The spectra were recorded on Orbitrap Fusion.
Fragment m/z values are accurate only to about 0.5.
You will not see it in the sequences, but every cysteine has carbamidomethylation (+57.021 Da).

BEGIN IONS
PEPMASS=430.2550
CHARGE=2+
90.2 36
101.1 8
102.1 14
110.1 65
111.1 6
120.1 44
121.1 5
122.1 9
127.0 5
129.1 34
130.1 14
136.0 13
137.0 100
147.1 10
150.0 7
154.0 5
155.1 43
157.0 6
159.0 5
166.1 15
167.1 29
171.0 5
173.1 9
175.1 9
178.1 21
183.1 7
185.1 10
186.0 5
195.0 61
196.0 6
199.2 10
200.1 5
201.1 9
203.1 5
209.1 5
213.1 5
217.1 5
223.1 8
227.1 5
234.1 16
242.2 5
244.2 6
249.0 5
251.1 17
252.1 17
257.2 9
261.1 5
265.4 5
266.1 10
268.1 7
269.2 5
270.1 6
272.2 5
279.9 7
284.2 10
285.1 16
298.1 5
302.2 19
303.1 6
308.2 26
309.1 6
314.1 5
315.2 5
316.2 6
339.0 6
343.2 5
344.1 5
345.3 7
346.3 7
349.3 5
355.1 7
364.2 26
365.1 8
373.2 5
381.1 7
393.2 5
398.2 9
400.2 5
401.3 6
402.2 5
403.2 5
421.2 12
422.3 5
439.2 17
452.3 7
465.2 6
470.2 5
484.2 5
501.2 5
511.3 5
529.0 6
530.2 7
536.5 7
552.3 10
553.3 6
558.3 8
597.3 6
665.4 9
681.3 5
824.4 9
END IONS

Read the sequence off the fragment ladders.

The precursor is at m/z 430.2550, its charge is 2+, and its neutral mass is 858.495 Da.

The y series is read from the C-terminus and starts from water plus a proton (19.018):
y 155.1: +136.1 = an unassigned stretch
y 302.2: +147.1 = F
y 439.2: +137.0 = H
y 552.3: +113.1 = L/I
y 665.4: +113.1 = L/I
From the last y ion up to MH+: 194.1 = maybe G + H, or P + P; order not shown

b ions, from the N-terminus, starting at a proton (1.007):
b2 195.0: +194.0 = maybe G + H, or P + P; order not shown
b3 308.2: +113.2 = L/I
b5 558.3: +250.1 = maybe H + L/I, or S + Y; order not shown
What is left from the last b ion to MH+ less water: 283.2 = maybe P + W; order not shown

From these steps alone: [gap 194.0]LLHF[gap 136.1]. Mass does not tell L from I, so L stands for either.

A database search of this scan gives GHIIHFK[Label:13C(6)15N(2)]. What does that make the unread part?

GH accounts for the 194.0 gap (calc. 194.080).
K[Label:13C(6)15N(2)] accounts for the 136.1 gap (calc. 136.109).
Whole peptide: calculated 858.496 Da, measured 858.495.

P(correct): 99%
Marked peaks: H immonium at 110.1, F immonium at 120.1, y1-18 at 137.0, y1 at 155.1, a2 at 167.1, b2 at 195.0, y2-18 at 284.2, y2-17 at 285.1, y2 at 302.2, b3 at 308.2, b4-18 at 403.2, y3 at 439.2, y4 at 552.3, b5 at 558.3, y5 at 665.4